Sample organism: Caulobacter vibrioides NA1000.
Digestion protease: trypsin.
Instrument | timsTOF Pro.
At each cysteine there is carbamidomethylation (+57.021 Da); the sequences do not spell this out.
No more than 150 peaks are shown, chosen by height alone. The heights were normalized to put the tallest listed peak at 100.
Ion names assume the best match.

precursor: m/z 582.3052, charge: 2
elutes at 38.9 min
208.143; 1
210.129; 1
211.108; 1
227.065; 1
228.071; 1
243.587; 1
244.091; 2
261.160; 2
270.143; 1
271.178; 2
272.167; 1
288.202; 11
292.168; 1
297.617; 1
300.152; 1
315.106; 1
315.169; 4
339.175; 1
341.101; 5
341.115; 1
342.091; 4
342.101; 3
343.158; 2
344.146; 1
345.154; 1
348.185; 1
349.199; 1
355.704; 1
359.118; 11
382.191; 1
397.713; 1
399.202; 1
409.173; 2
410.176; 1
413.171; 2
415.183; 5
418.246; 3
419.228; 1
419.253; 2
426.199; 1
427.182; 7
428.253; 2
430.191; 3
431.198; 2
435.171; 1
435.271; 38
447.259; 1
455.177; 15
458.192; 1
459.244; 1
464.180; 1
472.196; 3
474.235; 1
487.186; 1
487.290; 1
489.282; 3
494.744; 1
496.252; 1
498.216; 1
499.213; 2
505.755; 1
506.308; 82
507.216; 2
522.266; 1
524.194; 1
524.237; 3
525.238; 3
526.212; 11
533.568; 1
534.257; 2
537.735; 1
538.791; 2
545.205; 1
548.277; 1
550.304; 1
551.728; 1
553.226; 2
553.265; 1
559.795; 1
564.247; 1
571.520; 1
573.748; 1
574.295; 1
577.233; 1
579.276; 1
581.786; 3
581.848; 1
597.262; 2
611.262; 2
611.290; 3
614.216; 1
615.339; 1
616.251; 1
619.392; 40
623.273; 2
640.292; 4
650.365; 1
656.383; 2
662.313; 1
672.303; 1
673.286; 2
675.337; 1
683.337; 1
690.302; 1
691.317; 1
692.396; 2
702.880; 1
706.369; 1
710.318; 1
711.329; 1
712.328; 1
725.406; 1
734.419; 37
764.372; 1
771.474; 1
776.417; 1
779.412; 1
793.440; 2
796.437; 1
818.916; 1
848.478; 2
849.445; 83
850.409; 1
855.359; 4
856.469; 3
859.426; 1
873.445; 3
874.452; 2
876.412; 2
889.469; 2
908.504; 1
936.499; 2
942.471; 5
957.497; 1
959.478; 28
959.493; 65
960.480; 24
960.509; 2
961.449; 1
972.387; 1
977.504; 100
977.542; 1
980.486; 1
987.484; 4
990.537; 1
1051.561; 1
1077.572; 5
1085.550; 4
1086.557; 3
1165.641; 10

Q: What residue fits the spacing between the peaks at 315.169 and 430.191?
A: gap=115.022; residue=aspartate (D); residue mass=115.027

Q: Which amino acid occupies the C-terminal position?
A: Arginine, symbol R.

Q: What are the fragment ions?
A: 244.091 (internal QD), 261.160 (internal FL), 271.178 (y2-NH3), 288.202 (y2), 300.152 (internal DLA), 315.169 (b3), 343.158 (internal VQD), 344.146 (internal DDL), 359.118 (internal QDD), 413.171 (b4-NH3), 415.183 (internal DDLA), 418.246 (y3-NH3), 430.191 (b4), 431.198 (b4 isotope), 435.271 (y3), 489.282 (y4-NH3), 506.308 (y4), 538.791 (y9++), 619.392 (y5), 640.292 (b6-H2O), 711.329 (b7-H2O), 712.328 (b7-H2O isotope), 734.419 (y6), 849.445 (y7), 876.412 (b8), 959.493 (y8-H2O), 977.504 (y8)

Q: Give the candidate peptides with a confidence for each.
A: SVQDDLAFLR, almost certain

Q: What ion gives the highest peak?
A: At m/z 977.504: y8, corresponding to the last 8 residues (QDDLAFLR), charge 1+.

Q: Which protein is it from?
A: Uncharacterized protein (CCNA_02290, A0A0H3C8P7), residues 12 to 21.

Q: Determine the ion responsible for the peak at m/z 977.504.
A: For m/z 977.504, the assignment is y8: the last 8 residues (QDDLAFLR), charge 1+.

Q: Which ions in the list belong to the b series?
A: b3, b4 and b8.